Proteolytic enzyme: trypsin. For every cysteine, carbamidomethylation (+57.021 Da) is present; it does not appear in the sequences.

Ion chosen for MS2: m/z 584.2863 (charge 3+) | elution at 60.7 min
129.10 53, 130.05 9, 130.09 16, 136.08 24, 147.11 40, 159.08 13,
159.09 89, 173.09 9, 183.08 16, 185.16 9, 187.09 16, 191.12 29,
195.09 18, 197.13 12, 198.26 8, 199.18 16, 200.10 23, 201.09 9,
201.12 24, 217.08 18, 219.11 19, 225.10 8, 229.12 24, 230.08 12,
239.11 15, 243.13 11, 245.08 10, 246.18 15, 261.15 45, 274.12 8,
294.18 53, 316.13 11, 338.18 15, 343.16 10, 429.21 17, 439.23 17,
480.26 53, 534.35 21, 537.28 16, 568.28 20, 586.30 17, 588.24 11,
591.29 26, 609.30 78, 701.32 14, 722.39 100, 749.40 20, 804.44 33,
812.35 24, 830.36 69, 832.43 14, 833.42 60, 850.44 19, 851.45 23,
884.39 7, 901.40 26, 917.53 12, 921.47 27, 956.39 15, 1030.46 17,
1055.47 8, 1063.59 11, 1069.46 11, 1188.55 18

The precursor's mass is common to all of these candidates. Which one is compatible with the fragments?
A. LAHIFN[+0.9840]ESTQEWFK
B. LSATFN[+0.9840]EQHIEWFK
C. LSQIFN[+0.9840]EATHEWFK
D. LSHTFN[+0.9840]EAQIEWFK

Best fit: D

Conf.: 99%
Peak annotations:
ion	m/z
y5	722.39
imm W	159.09
y4	609.30
b7	830.36
y6-NH3	833.42
y1-H2O	129.10
y2	294.18
y3	480.26
y1	147.11
y7	921.47
b8	901.40
y4-H2O	591.29
b2	201.12
b7-H2O	812.35
internal AQ	200.10
b5-H2O	568.28
y6	850.44
internal N[+0.9840]E-CO	217.08
b5	586.30
internal IEW	429.21
b4	439.23
y1-NH3	130.09
internal EA-H2O	183.08
internal HT	239.11
b3	338.18
b6	701.32
y6-H2O	832.43
internal IE	243.13
internal EW	316.13
internal N[+0.9840]E	245.08
internal EA-CO	173.09
internal EA	201.09
internal SH	225.10